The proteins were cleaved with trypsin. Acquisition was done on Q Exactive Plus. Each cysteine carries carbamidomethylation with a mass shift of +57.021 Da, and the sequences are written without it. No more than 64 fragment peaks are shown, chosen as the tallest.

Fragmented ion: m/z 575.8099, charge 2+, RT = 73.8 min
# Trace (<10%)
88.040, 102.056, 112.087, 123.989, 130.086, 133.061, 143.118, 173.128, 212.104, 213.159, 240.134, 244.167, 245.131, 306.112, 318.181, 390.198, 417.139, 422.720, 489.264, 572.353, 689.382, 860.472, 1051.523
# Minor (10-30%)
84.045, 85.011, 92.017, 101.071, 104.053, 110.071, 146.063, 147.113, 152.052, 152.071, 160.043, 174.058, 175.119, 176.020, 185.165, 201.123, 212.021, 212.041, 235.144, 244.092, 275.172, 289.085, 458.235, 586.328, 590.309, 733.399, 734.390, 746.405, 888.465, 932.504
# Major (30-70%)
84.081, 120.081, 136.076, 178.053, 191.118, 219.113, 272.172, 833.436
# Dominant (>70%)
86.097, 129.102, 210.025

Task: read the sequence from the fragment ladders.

The precursor at m/z 575.8099 with charge 2+ has a neutral mass of 1149.605 Da.

y ions, from the C-terminus, starting at water plus a proton (19.018):
y1 147.113: +128.095 = K
y 275.172: +128.059 = maybe Q, or A + G; order not shown
y 390.198: +115.026 = D
y 489.264: +99.066 = V
y 590.309: +101.045 = T
y 689.382: +99.073 = V
y 746.405: +57.023 = G
y 833.436: +87.031 = S
y 932.504: +99.068 = V
Beyond the last y ion, up to the whole peptide (MH+): 218.11 = maybe A + F; order not shown

b ladder, starting at 1.007 for a proton, read from the N-terminus:
b2 219.113: +218.106 = maybe A + F; order not shown
b3 318.181: +99.068 = V

These singly charged ions give only part of the sequence: [218.106 Da]VSGVTVD[128.059 Da]K.

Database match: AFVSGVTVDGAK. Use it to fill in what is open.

- AF: calculated 218.106, observed 218.106
- GA: calculated 128.059, observed 128.059
Calculated mass 1149.603 Da; observed 1149.605 Da.

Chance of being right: 0.99
Peaks accounted for:
- y1 +K, 147.113
- y3 +GA, 275.172
- y4 +D, 390.198
- y5 +V, 489.264
- y6 +T, 590.309
- y7 +V, 689.382
- y8 +G, 746.405
- y9 +S, 833.436
- y10 +V, 932.504
- b2 +AF, 219.113
- b3 +V, 318.181
- y1-H2O, 129.102
- y1-NH3, 130.086
- y2-NH3, 201.123
- a2, 191.118
- internal-DGA, 244.092
- K-NH3 immonium, 84.081
- D immonium, 88.040
- F immonium, 120.081